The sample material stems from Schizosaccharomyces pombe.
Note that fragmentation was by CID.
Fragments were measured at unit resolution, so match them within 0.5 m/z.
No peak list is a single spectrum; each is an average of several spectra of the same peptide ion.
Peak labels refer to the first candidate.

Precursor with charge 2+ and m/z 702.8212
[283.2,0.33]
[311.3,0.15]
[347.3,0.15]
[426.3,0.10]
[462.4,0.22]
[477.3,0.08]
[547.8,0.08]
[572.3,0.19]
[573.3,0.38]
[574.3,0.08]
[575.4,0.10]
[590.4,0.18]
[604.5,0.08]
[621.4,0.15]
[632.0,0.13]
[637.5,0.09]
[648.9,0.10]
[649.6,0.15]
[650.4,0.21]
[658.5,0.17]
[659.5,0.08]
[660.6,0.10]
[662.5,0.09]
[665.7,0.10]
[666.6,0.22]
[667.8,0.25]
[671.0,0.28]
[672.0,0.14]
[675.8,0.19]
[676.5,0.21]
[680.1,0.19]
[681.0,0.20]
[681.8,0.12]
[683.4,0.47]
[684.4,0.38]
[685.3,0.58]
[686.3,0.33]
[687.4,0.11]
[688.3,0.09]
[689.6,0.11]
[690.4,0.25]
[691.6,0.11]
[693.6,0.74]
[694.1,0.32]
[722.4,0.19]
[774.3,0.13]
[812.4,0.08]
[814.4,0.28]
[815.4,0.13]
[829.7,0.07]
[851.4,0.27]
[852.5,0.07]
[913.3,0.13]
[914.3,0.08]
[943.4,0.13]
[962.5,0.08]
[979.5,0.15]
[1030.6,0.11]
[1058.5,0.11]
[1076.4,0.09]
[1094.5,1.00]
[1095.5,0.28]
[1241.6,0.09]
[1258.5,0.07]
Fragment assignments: a2+ = 283.2, b2+ = 311.3, y3+ = 347.3, b3+ or y7++ = 426.3, y4+ = 462.4, y9++ = 547.8, y5+ = 575.4, y10++ = 621.4, b5+ = 683.4, prec-H2O++ = 693.6, y6+ = 722.4, b6-H2O+ = 812.4, y7+ = 851.4, y7+ isotope = 852.5, b7+ = 943.4, y8-NH3+ = 962.5, y8+ = 979.5, b8+ = 1058.5, y9+ = 1094.5, y9+ isotope = 1095.5, y10+ = 1241.6, b10+ = 1258.5
Assignment: YFDQEM[+15.9949]IDSLK
Confidence in the match: confident
Alternative assignments: none close
PTMs: oxidation on M6
Formula: C62H93N13O22S
Monoisotopic mass: 1403.6279 Da
Share of listed intensity explained: 41%
Bond coverage: 9 of 10
Order taken from the database: S9-L10